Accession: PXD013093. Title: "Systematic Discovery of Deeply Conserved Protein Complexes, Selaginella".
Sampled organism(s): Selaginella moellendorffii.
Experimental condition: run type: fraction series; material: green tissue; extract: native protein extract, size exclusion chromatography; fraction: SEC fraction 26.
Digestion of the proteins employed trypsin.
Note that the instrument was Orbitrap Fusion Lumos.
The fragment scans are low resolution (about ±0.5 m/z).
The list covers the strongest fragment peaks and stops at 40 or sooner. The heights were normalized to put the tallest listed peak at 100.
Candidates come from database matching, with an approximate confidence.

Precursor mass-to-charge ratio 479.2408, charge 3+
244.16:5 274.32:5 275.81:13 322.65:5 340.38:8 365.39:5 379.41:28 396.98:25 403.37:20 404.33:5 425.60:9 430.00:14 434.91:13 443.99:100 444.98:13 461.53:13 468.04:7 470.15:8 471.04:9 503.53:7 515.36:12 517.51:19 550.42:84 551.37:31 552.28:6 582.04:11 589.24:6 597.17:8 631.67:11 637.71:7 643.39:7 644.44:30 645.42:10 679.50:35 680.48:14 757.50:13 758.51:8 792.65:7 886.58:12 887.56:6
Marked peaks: y2 (274.32) | y3 (403.37) | y4 (550.42) | y4++ (275.81) | y5 (679.50) | y5++ (340.38) | y6 (792.65) | y6++ (396.98) | y7++ (461.53) | y10++ (597.17) | b2 (244.16) | b5 (515.36) | b6 (644.44) | b6++ (322.65) | b7 (757.50) | b7++ (379.41) | b8 (886.58) | b8++ (443.99) | b9++ (517.51) | b10++ (582.04) | b11++ (631.67) | b8-H2O++ (434.91) | y3 isotope (404.33) | y4 isotope (551.37) | b6 isotope (645.42) | y5 isotope (680.48) | b7 isotope (758.51) | b8 isotope (887.56)
Interpretation: DKDGVELEFEVR
Est. probability: 0.99
Lower-ranked matches: none
Chemical formula: C62H98N16O23 | Theoretical neutral mass: 1434.6991 Da | Precursor error: +1.0 ppm | Protein: FAD-binding domain-containing protein (SELMODRAFT_445903, D8SM72) | Species: Selaginella moellendorffii | Observed mass: 1434.701 Da | Order not shown by the fragments: D1-K2, D3-V5